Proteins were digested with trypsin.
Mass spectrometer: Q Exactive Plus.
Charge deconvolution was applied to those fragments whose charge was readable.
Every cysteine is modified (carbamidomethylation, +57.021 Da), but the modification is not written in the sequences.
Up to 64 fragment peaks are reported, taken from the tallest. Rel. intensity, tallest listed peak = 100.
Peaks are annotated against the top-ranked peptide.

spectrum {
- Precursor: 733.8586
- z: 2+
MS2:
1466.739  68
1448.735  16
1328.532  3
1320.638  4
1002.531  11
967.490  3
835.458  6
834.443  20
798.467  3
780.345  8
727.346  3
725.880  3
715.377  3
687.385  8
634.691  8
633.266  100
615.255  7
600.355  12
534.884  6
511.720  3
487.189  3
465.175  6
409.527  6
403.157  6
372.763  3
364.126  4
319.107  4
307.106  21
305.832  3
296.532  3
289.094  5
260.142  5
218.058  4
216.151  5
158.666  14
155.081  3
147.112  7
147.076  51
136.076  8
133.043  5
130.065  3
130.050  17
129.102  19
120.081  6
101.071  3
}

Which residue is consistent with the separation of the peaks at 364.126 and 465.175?
It works out to 101.049, which fits threonine (T) (residue mass 101.048).

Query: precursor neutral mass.
Multiplying (m/z − 1.00728) by 2 gives a neutral mass of 1465.703 Da.

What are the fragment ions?
147.076: y1, 307.106: y2, 364.126: y3, 465.175: y4, 633.266: y6, 780.345: y7, 260.142: b2, 600.355: b5, 687.385: b6, 834.443: b7, 1002.531: b9, 1320.638: b12, 130.050: y1-17, 289.094: y2-18, 615.255: y6-18, 218.058: int GC, 319.107: int TGC, 101.071: Q immonium, 120.081: F immonium, 133.043: C(cam) immonium

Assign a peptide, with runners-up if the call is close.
{"MKLNISFPATGCQ": "secure"}

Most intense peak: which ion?
The peak at m/z 633.266 belongs to y6, i.e. the last 6 residues (PATGCQ), charge 1+.

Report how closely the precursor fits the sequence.
Against the calculated m/z of 733.8602, the error is -2.1 ppm.

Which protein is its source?
Small ribosomal subunit protein eS6 (RPS6, P62753), residues 1 to 13.

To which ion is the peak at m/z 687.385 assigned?
The peak at m/z 687.385 is b6: the first 6 residues (MKLNIS), charge 1+.